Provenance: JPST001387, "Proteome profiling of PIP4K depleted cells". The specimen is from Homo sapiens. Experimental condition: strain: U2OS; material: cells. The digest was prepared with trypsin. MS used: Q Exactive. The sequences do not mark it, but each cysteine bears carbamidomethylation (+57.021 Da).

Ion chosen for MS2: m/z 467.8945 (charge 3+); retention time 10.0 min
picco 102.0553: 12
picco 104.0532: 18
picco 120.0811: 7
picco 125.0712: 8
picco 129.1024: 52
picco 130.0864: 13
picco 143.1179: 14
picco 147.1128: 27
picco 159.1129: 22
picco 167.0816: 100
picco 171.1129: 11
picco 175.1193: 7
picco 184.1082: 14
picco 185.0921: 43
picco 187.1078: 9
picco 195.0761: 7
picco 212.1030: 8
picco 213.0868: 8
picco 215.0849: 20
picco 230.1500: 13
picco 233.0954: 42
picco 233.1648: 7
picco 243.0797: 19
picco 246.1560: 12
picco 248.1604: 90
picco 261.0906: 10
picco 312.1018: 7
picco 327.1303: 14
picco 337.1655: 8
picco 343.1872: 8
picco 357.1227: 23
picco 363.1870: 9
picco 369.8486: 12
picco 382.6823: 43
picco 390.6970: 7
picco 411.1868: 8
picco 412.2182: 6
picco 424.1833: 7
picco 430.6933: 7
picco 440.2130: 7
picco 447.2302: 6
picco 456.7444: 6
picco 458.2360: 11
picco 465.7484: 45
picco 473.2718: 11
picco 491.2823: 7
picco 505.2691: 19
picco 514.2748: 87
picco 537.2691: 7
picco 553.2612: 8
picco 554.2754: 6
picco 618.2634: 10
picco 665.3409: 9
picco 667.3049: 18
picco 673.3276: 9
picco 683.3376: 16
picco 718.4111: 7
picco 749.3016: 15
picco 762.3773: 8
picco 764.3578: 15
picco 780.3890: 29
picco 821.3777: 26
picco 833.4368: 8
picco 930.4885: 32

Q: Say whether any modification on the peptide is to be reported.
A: The answer is no.

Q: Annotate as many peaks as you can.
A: y1 +K 147.1128; y2 +T 248.1604; y3 +D 363.1870; y4 +K 491.2823; y6 +NI 718.4111; y7 +D 833.4368; y8 +P 930.4885; y8^2 465.7484; y9^2 +P 514.2748; y9^3 343.1872; b2 +EM 261.0906; y1-H2O 129.1024; y1-NH3 130.0864; y2-H2O 230.1500; y4-H2O 473.2718; y8-H2O^2 456.7444; y9-H2O^2 505.2691; b2-H2O 243.0797; b3-H2O 357.1227; a1 102.0553; a2 233.0954; int. NP-CO 184.1082; int. PD-CO 185.0921; int. NP 212.1030; int. PD 213.0868; int. PDN 327.1303; int. NPPD 424.1833; int. PDNI 440.2130; int. PPDNI 537.2691; int. PDNIKD 683.3376; imm M 104.0532

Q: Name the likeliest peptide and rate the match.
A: EMNPPDNIKDTK
Probability correct: 99%